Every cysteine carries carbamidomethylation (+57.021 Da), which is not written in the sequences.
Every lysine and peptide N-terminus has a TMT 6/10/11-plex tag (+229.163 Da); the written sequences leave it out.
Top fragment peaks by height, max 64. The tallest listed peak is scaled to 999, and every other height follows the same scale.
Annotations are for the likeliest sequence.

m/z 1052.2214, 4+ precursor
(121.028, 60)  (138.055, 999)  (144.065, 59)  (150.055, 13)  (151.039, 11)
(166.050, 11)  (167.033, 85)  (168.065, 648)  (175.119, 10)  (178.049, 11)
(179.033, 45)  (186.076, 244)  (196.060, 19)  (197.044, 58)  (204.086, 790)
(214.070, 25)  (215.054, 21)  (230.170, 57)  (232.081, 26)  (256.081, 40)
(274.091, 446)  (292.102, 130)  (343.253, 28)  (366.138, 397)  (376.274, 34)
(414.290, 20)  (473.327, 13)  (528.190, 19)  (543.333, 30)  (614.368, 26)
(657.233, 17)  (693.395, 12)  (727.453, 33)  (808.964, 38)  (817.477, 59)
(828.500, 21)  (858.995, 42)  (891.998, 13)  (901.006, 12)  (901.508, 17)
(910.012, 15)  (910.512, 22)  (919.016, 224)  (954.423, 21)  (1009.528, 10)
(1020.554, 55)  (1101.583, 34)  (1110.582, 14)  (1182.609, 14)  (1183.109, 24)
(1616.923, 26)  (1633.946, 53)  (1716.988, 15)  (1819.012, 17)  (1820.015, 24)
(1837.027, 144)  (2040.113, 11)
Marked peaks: 138.055 HexNAc fragment oxonium; 144.065 HexNAc fragment oxonium; 168.065 HexNAc-2H2O oxonium; 186.076 HexNAc-H2O oxonium; 204.086 HexNAc oxonium; 230.170 cleaved tag; 274.091 NeuAc-H2O oxonium; 292.102 NeuAc oxonium; 343.253 b1; 366.138 HexHexNAc oxonium; 376.274 y1; 414.290 b2; 528.190 Hex2HexNAc oxonium; 543.333 b3; 614.368 b4; 657.233 HexHexNAcNeuAc oxonium; 727.453 b5; 817.477 Y0++; 828.500 b6; 919.016 Y1++; 1020.554 Y2++; 1101.583 Y3++; 1182.609 Y4++; 1183.109 Y4++ M+1; 1633.946 Y0; 1837.027 Y1; 2040.113 Y2
Peptide matches: {"LAEALTTSQN[+2569.9046]K isolated at M+2": 0.90}
Mods: an N-glycan of composition HexNAc5Hex6NeuAc2 on N10
Molecular formula: C163[13C]8H285N23[15N]2O94
Explained intensity: 86%
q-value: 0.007
Neutral mass: 4204.856 Da (M+2 peak)
Residues whose order the peaks leave open: T7-N10

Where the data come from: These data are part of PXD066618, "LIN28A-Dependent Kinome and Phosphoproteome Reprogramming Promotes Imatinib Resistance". The sample was obtained from Homo sapiens. Recorded for this sample: material: cells; medium: IMDM with GlutaMAX and 10% fetal bovine serum; extract: pSer/pThr phosphopeptides (Ti4+-IMAC). Protease for the digest: trypsin. Data were collected with HCD fragmentation on Q Exactive Plus.